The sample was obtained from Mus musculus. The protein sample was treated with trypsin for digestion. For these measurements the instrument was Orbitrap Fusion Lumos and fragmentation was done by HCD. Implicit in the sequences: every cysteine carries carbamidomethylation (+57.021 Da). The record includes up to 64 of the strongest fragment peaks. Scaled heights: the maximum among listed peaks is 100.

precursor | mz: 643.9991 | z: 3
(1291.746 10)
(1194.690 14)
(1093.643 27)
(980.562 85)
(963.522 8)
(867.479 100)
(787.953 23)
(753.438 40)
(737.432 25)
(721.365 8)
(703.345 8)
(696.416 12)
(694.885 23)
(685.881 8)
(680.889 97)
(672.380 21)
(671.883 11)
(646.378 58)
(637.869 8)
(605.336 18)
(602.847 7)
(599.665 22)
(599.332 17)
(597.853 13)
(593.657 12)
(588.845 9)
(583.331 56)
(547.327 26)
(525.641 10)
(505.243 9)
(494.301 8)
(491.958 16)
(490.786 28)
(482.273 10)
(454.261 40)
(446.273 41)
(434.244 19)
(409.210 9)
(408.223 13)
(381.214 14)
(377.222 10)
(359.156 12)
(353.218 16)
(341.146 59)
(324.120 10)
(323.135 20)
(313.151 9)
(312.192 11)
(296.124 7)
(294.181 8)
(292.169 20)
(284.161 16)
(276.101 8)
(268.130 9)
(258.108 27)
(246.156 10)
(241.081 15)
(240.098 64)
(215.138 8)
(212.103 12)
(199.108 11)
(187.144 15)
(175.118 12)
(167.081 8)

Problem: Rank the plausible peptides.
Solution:
1. EQTLS[Phospho]PTIINGLHSIAR - 99%

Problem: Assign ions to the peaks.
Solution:
y1: 175.118
y2: 246.156
y4: 446.273
y5: 583.331
y5^2: 292.169
y6: 696.416
y7: 753.438
y7^2: 377.222
y8: 867.479
y8^2: 434.244
y9: 980.562
y9^2: 490.786
y10: 1093.643
y10^2: 547.327
y11: 1194.690
y11^2: 597.853
y12: 1291.746
y12^2: 646.378
b2: 258.108
b3: 359.156
y9-NH3^2: 482.273
y11-H2O^2: 588.845
y12-NH3^2: 637.869
y13-H3PO4^2: 680.889
y13-NH3^2: 721.365
y14-H3PO4^2: 737.432
y15-H3PO4^2: 787.953
b2-H2O: 240.098
b2-NH3: 241.081
b3-H2O: 341.146
internal-TL-CO: 187.144
internal-PT: 199.108
internal-TL: 215.138
internal-PTI-H2O: 294.181
internal-PTI: 312.192

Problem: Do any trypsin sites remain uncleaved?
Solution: The peptide contains none.

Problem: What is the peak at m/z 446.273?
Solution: Assignment for m/z 446.273: y4, i.e. the last 4 residues (SIAR), charge 1+.

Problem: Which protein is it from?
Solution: Protein transport protein Sec31A (Sec31a, Q3UPL0), residues 1169 to 1185.

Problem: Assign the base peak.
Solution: At m/z 867.479 the ion is y8, which denotes the last 8 residues (NGLHSIAR), charge 1+.